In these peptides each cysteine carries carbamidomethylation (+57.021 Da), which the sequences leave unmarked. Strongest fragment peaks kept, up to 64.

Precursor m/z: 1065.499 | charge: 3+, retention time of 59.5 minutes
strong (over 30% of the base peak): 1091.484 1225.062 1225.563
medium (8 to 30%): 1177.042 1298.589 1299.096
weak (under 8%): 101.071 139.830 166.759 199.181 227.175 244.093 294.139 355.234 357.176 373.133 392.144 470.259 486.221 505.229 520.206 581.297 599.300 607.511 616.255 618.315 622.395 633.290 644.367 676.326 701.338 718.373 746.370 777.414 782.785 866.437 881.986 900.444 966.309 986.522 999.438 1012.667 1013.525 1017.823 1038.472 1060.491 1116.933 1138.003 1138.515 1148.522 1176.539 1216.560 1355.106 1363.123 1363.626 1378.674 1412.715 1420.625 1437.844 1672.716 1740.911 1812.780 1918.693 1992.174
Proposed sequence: LLQDEFPGIPSPLDAAVECHRGECQAEGV - 90%
Molecular formula: C136H212N38O47S2; Bond coverage: 10 of 28; Protein match: Hemopexin (HPX, P02790); Residues: 131-159; Neutral mass: 3193.475 Da
Peak labels: y15 1672.716 | y18²⁺ +PLD 999.438 | y20²⁺ +PS 1091.484 | y22²⁺ +GI 1176.539 | y23²⁺ +P 1225.062 | y24²⁺ +F 1298.589 | y25²⁺ +E 1363.123 | y26²⁺ +D 1420.625 | b2 +LL 227.175 | b3 +Q 355.234 | b4 +D 470.259 | b5 +E 599.300 | b6 +F 746.370 | b8 +PG 900.444 | b9 +I 1013.525 | y4-H2O 357.176 | y5-NH3 486.221 | y23-NH3²⁺ 1216.560 | b5-H2O 581.297 | a2 199.181 | a6 718.373 | int(QD) 244.093 | int(QDE) 373.133 | int(DEF) 392.144 | int(QDEF) 520.206 | imm. Q 101.071 | y22²⁺+i 1177.042 | y23²⁺+i 1225.563 | y24²⁺+i 1299.096 | y25²⁺+i 1363.626

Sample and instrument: The material is from Homo sapiens. Sample details: clinical group: histologically normal; time: adult; material: liver; extract: SDS-PAGE gel protein fractionation; method: gel fractionation, LTQ Orbitrap Velos; fraction: 12. Method used for fragmentation: HCD.